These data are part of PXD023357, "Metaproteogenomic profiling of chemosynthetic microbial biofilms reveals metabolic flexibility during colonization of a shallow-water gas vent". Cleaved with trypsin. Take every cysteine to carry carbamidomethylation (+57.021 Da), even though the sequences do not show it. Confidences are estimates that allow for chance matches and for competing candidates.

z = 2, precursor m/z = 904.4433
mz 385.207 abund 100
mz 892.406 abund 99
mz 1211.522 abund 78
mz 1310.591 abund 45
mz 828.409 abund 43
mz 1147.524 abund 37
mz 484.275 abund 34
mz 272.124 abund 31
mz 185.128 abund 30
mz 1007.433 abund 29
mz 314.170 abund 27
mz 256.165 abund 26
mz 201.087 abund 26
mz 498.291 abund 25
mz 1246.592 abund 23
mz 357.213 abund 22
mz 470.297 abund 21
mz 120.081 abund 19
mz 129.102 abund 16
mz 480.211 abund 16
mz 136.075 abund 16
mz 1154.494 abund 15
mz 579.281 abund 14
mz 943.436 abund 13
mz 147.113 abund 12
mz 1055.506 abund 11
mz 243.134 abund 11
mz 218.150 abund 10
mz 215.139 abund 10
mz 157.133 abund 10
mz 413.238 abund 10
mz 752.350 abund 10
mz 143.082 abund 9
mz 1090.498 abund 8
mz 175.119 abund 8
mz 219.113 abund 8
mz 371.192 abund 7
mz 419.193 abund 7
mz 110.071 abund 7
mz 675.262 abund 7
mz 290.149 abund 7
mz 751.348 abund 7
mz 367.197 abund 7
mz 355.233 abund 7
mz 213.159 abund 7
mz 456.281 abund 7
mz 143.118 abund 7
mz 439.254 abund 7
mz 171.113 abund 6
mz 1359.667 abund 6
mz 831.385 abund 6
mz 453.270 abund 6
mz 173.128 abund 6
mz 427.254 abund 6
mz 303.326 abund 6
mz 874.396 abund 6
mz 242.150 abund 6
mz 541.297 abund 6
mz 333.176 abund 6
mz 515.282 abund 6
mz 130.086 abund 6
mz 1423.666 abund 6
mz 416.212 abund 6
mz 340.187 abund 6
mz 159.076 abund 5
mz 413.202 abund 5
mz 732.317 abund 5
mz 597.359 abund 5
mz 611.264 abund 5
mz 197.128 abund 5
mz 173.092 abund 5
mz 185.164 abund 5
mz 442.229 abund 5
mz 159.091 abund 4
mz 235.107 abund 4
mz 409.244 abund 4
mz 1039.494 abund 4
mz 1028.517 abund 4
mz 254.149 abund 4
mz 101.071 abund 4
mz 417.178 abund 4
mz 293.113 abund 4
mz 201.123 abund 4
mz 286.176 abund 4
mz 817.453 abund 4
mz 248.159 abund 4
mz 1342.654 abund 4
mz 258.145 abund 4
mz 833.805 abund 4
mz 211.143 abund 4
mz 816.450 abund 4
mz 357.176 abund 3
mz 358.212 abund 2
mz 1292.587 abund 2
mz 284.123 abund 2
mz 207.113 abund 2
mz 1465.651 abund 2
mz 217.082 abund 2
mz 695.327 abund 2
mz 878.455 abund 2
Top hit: IAGE[Methyl]IVGFDPSEVM[Oxidation]DAK
Match probability: 85%
Close rivals: none close
PTMs: methylation on E4 and oxidation on M14
Theoretical neutral mass: 1806.8710 Da
Error: +0.6 ppm
Cleavages seen: 13 of 16
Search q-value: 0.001
Order not fixed by the main ion series: I1-A2, P10-E12
Labelled peaks: y1 (147.113), y2 (218.150), y3 (333.176), y4 (480.211), y5 (579.281), y8 (892.406), y9 (1007.433), y10 (1154.494), y11 (1211.522), y12 (1310.591), y13 (1423.666), b2 (185.128), b3 (242.150), b4 (385.207), b5 (498.291), b6 (597.359), y1-H2O (129.102), y1-NH3 (130.086), y2-NH3 (201.123), y4-CH4SO (416.212), y5-CH4SO (515.282), y8-CH4SO (828.409), y8-H2O (874.396), y9-CH4SO (943.436), y10-CH4SO (1090.498), y11-CH4SO (1147.524), y12-CH4SO (1246.592), y12-H2O (1292.587), b4-H2O (367.197), a2 (157.133), a4 (357.213), a5 (470.297), int. GE[Methyl]-CO (173.092), int. IV-CO (185.164), int. GE[Methyl] (201.087), int. IV (213.159), int. SE (217.082), int. AGE[Methyl] (272.124), int. GE[Methyl]I (314.170), int. PSEV (413.202), int. GE[Methyl]IV (413.238), int. GFDP (417.178), int. VGFD (419.193), int. PSEVM[Oxidation]D (675.262), immonium F (120.081)